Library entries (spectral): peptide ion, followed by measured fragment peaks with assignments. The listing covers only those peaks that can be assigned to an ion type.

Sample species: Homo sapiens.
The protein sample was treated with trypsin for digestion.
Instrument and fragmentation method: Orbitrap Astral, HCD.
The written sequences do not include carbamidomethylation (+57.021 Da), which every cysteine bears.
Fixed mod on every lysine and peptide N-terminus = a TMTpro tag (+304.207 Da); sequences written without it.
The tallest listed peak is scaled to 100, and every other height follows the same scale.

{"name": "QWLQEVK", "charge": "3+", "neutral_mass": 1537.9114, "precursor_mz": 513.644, "peaks": [[159.091, 35, "imm(W)"], [226.163, 2, "y1^2"], [230.115, 5, "internal QE-CO"], [240.098, 6, "internal QE-H2O"], [242.148, 5, "internal LQ"], [258.107, 8, "internal QE"], [275.696, 2, "y2^2"], [305.214, 9, "tag ion"], [395.240, 3, "y4-H2O^2"], [405.276, 5, "a1"], [433.273, 100, "b1"], [451.320, 88, "y1"], [550.385, 38, "y2"], [591.356, 14, "a2"], [619.351, 87, "b2"], [661.417, 8, "y3-H2O"], [679.432, 22, "y3"], [704.440, 10, "a3"], [732.436, 40, "b3"], [789.483, 6, "y4-H2O"], [790.458, 13, "y4-NH3"], [807.488, 9, "y4"], [860.491, 13, "b4"], [989.537, 8, "b5"]]}
Match confidence: 99%

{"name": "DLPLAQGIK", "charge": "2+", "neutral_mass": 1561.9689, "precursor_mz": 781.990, "peaks": [[305.213, 34, "tag ion"], [420.243, 100, "b1"], [451.318, 75, "y1"], [505.329, 16, "a2"], [533.327, 42, "b2"], [621.425, 31, "y3"], [630.377, 17, "b3"], [715.464, 33, "a4"], [732.455, 14, "y4-NH3"], [743.463, 18, "b4"], [749.482, 23, "y4"], [814.503, 26, "b5"], [820.522, 17, "y5"], [999.578, 15, "b7"], [1030.655, 32, "y7"], [1112.665, 18, "b8"]]}
Match confidence: 99%

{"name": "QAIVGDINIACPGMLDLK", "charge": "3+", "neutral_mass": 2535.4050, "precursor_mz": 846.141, "peaks": [[155.081, 24, "internal PG"], [200.139, 8, "internal IN-CO"], [201.123, 6, "internal DI-CO"], [228.134, 22, "internal IN"], [229.118, 6, "internal DI"], [272.124, 18, "internal VGD"], [286.121, 25, "internal PGM"], [299.171, 3, "internal NIA"], [305.214, 10, "tag ion"], [315.112, 14, "internal CPG"], [399.205, 8, "internal PGML"], [400.182, 7, "internal GDIN"], [405.277, 4, "a1"], [433.272, 20, "b1"], [451.320, 56, "y1"], [504.311, 36, "b2"], [514.233, 15, "internal PGMLD"], [539.317, 15, "y7^2"], [564.404, 39, "y2"], [589.399, 8, "a3"], [617.394, 85, "b3"], [619.334, 6, "y8^2"], [661.417, 4, "y3-H2O"], [679.431, 39, "y3"], [688.471, 4, "a4"], [716.461, 53, "b4"], [773.483, 11, "b5"], [792.512, 28, "y4"], [888.511, 100, "b6"], [923.553, 6, "y5"], [980.572, 9, "y6"], [1001.593, 22, "b7"], [1077.631, 50, "y7"], [1087.641, 3, "a8"], [1115.641, 39, "b8"], [1228.722, 12, "b9"], [1237.660, 10, "y8"], [1299.765, 8, "b10"], [1308.703, 5, "y9"], [1459.791, 4, "b11"]]}
Match confidence: 99%